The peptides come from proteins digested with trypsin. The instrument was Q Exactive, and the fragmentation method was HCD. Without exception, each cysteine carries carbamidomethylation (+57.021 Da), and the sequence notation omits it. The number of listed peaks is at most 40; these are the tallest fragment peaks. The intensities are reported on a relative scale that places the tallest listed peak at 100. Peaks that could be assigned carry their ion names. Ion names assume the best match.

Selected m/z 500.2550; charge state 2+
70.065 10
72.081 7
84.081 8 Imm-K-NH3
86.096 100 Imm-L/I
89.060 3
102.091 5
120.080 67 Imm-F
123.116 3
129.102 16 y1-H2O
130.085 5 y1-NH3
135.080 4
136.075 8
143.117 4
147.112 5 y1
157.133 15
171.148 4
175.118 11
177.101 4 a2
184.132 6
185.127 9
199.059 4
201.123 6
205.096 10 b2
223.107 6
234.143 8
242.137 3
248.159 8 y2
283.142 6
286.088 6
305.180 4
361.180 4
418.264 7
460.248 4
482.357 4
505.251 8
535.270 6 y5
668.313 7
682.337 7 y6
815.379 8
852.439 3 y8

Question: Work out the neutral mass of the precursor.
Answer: 998.495 Da, the result of (m/z minus 1.00728) times 2.

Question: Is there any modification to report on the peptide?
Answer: Negative.

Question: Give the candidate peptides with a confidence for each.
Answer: FGLFSAETK (90%)

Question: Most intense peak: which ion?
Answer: m/z 86.096 is labelled Imm-L/I, which refers to the immonium ion of leucine or isoleucine.